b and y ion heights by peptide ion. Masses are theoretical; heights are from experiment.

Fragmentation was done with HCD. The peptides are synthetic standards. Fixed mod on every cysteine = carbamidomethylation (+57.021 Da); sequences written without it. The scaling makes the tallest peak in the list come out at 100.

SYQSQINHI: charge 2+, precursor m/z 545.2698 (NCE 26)
m_z = 132.102, intensity = 1.2, ion = y1
m_z = 251.103, intensity = 39.6, ion = b2
m_z = 269.161, intensity = 11.8, ion = y2
m_z = 312.677, intensity = 1.1, ion = y5^2
m_z = 356.193, intensity = 0.7, ion = y6^2
m_z = 379.161, intensity = 16.6, ion = b3
m_z = 383.204, intensity = 27.9, ion = y3
m_z = 420.222, intensity = 28.4, ion = y7^2
m_z = 466.193, intensity = 5.0, ion = b4
m_z = 479.723, intensity = 1.6, ion = b8^2
m_z = 496.288, intensity = 23.2, ion = y4
m_z = 501.754, intensity = 8.4, ion = y8^2
m_z = 594.252, intensity = 3.2, ion = b5
m_z = 624.346, intensity = 15.0, ion = y5
m_z = 707.336, intensity = 2.6, ion = b6
m_z = 711.378, intensity = 100.0, ion = y6
m_z = 839.437, intensity = 66.7, ion = y7
m_z = 958.438, intensity = 0.9, ion = b8
m_z = 1002.500, intensity = 0.9, ion = y8

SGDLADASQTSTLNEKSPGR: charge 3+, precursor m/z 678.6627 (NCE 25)
m_z = 145.061, intensity = 4.3, ion = b2
m_z = 260.088, intensity = 50.6, ion = b3
m_z = 329.193, intensity = 7.6, ion = y3
m_z = 373.172, intensity = 15.0, ion = b4
m_z = 416.225, intensity = 6.7, ion = y4
m_z = 444.209, intensity = 17.8, ion = b5
m_z = 544.320, intensity = 7.4, ion = y5
m_z = 595.312, intensity = 8.9, ion = y11^2
m_z = 702.857, intensity = 41.3, ion = y13^2
m_z = 738.376, intensity = 34.5, ion = y14^2
m_z = 787.406, intensity = 11.6, ion = y7
m_z = 795.890, intensity = 95.0, ion = y15^2
m_z = 831.408, intensity = 100.0, ion = y16^2
m_z = 887.950, intensity = 14.6, ion = y17^2
m_z = 945.464, intensity = 12.6, ion = y18^2

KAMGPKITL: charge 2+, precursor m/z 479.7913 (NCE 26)
m_z = 132.102, intensity = 15.7, ion = y1
m_z = 200.139, intensity = 20.0, ion = b2
m_z = 233.150, intensity = 100.0, ion = y2
m_z = 331.180, intensity = 15.1, ion = b3
m_z = 363.720, intensity = 17.9, ion = b7^2
m_z = 414.244, intensity = 86.1, ion = b8^2
m_z = 613.349, intensity = 26.5, ion = b6
m_z = 726.433, intensity = 79.2, ion = b7
m_z = 759.443, intensity = 72.4, ion = y7
m_z = 827.481, intensity = 13.7, ion = b8
m_z = 830.480, intensity = 91.8, ion = y8